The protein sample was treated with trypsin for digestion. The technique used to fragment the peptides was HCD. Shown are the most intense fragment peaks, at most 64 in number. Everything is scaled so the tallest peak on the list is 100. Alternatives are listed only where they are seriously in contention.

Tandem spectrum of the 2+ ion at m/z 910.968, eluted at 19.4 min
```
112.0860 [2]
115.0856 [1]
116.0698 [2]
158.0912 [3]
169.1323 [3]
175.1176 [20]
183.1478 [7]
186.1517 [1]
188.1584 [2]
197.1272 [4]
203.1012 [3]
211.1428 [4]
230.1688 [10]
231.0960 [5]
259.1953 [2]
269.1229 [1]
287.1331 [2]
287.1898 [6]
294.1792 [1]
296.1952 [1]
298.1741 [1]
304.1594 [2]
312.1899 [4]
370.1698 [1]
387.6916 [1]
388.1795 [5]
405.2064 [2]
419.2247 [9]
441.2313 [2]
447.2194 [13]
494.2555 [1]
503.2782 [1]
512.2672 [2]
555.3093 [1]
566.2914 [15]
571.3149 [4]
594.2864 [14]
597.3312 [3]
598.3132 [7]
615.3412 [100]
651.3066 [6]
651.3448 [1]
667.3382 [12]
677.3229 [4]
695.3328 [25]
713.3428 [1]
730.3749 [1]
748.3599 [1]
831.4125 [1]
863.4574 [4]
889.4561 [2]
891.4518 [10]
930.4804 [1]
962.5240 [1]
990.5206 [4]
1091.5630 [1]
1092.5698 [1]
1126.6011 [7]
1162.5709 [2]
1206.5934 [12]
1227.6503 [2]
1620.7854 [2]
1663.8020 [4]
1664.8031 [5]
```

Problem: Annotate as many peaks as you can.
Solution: 175.12: y1+, 304.16: y2+, 405.21: y3+, 615.34: y5+, 831.41: y7+, 930.48: y8+, 1126.60: y10+, 1227.65: y11+, 287.19: b1+, 447.22: b2+, 594.29: b3+, 695.33: b4+, 891.45: b6+, 990.52: b7+, 1091.56: b8+, 1206.59: b9+, 158.09: y1-NH3+, 287.13: y2-NH3+, 388.18: y3-NH3+, 597.33: y5-H2O+, 598.31: y5-NH3+, 713.34: y6-NH3+, 677.32: b4-H2O+, 259.20: a1+, 419.22: a2+, 566.29: a3+, 667.34: a4+, 863.46: a6+, 962.52: a7+, 169.13: int(PV-CO), 183.15: int(PI-CO), 197.13: int(PV), 203.10: int(TE-CO), 211.14: int(PI), 231.10: int(TE), 294.18: int(PIT-H2O), 296.20: int(PVV), 298.17: int(TPV), 312.19: int(PIT), 441.23: int(PITE), 512.27: int(PVVTD), 112.09: imm(R-NH3), 230.17: tag ion, 1092.57: b8+ isotope

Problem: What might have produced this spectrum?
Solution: (+229.16)-GC(+57.02)FTPVVTDPITER [near certain]

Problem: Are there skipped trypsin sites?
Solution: The peptide contains none.

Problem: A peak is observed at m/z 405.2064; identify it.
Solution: The peak at m/z 405.2064 belongs to y3+, i.e. the last 3 residues (TER), charge 1+.

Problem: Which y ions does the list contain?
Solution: y1, y2, y3, y5, y7, y8, y10 and y11.